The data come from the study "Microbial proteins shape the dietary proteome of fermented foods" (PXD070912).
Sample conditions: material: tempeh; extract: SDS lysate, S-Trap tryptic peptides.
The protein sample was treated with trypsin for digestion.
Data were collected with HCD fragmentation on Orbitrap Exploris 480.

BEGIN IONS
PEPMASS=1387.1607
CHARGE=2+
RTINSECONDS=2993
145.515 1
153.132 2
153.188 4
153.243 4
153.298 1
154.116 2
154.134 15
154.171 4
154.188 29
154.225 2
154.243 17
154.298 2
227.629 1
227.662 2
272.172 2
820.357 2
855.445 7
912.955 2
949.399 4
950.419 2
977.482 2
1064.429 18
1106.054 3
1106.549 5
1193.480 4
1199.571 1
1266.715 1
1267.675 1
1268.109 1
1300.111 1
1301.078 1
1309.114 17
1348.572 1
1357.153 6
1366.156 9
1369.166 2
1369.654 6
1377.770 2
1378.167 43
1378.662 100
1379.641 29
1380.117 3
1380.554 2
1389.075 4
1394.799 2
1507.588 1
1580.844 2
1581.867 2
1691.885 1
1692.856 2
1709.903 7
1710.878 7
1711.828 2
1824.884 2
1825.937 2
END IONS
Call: (pyro)-QQHGEKEEDEGEQPRPFPFPRPR
Assignment confidence: 0.90
Other contenders: none in contention
Chemical formula: C121H177N37O39
Calculated mass: 2772.3004 Da
Error: +2.3 ppm
Precursor neutral mass: 2772.307 Da
Assignments: 272.172 (y2), 1266.715 (y10), 1394.799 (y11), 1580.844 (y13), 1709.903 (y14), 855.445 (y14(2+)), 1824.884 (y15), 912.955 (y15(2+)), 977.482 (y16(2+)), 1106.054 (y18(2+)), 820.357 (b7), 949.399 (b8), 1064.429 (b9), 1193.480 (b10), 1507.588 (b13), 1300.111 (b22(2+)), 1377.770 (y11-17), 1691.885 (y14-18), 1692.856 (y14-17), 1378.167 (p-18(2+)), 1378.662 (p-17(2+)), 1106.549 (y18(2+) M+1)